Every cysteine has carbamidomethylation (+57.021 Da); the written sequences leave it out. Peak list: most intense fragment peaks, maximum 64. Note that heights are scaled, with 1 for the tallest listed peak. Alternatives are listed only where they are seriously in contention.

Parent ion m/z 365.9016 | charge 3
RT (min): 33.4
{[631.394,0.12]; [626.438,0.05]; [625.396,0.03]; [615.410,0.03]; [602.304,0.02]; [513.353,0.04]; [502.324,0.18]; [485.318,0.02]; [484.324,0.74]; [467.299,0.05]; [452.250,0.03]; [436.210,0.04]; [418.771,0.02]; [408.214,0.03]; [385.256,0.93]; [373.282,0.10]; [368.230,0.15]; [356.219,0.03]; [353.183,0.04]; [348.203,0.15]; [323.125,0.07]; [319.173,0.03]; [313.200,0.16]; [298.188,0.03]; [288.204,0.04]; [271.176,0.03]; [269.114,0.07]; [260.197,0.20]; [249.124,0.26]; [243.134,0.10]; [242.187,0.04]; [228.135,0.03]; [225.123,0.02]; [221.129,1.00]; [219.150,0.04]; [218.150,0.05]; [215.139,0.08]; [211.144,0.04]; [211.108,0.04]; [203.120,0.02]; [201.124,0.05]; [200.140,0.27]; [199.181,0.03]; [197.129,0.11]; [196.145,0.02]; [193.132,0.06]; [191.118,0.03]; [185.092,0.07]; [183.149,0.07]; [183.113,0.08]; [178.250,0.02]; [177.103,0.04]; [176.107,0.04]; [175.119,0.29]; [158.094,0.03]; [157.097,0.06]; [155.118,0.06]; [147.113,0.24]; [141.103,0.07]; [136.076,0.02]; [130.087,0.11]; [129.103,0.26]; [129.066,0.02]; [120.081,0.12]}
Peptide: QIEVLKPIR [firm, 99%]
Molecular formula: C50H90N14O13 | Error: +1.6 ppm | Intensity explained: 34% | Cleavages seen: 6 of 8 | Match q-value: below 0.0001 | Neutral mass: 1094.683 Da
Peaks accounted for:
- y(1), 175.119
- y(2), 288.204
- y(3), 385.256
- y(3)(2+), 193.132
- y(4), 513.353
- y(5), 626.438
- y(8)(2+), 484.324
- y(1)-NH3, 158.094
- y(2)-NH3, 271.176
- y(3)-NH3, 368.230
- y(7)-H2O(2+), 418.771
- b(2)-NH3, 225.123
- b(3)-H2O, 353.183
- b(4)-H2O, 452.250

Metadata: The sample is from Moorella thermoacetica ATCC 39073. Recorded for this sample: strain: ATCC 39073. Peptides were generated by digestion with trypsin. MS/MS on Orbitrap Fusion Lumos, fragmentation by HCD.